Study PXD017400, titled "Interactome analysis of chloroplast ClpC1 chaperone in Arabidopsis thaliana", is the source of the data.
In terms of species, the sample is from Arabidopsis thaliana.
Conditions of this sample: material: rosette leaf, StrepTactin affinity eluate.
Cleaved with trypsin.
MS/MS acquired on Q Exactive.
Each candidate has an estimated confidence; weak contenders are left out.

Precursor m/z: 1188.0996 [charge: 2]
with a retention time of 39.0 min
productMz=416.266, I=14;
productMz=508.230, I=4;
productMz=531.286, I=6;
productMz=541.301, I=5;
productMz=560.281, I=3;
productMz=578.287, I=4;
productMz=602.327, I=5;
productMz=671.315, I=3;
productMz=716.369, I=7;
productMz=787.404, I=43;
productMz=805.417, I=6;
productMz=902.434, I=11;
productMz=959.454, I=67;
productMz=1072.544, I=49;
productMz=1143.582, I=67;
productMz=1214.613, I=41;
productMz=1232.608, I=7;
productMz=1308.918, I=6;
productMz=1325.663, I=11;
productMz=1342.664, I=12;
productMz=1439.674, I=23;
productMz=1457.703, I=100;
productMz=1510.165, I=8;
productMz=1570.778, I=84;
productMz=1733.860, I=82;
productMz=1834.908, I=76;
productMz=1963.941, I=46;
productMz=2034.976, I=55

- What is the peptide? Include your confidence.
  VQLAETYLS(fo)QAALGDANADAIGR (confidence 90%)

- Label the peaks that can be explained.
  - 416.27: y4
- 531.29: y5
- 541.30: b5
- 602.33: y6
- 716.37: y7
- 787.40: y8
- 805.42: b7
- 902.43: y9
- 959.45: y10
- 1072.54: y11
- 1143.58: y12
- 1214.61: y13
- 1232.61: b11
- 1325.66: y14-NH3
- 1342.66: y14
- 1439.67: y15-H2O
- 1457.70: y15
- 1570.78: y16
- 1733.86: y17
- 1834.91: y18
- 1963.94: y19
- 2034.98: y20

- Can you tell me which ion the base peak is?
  That's y15 at m/z 1457.703, in other words the last 15 residues (SQAALGDANADAIGR), charge 1+.

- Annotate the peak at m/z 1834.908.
  That's y18 at m/z 1834.908, in other words the last 18 residues (TYLSQAALGDANADAIGR), charge 1+.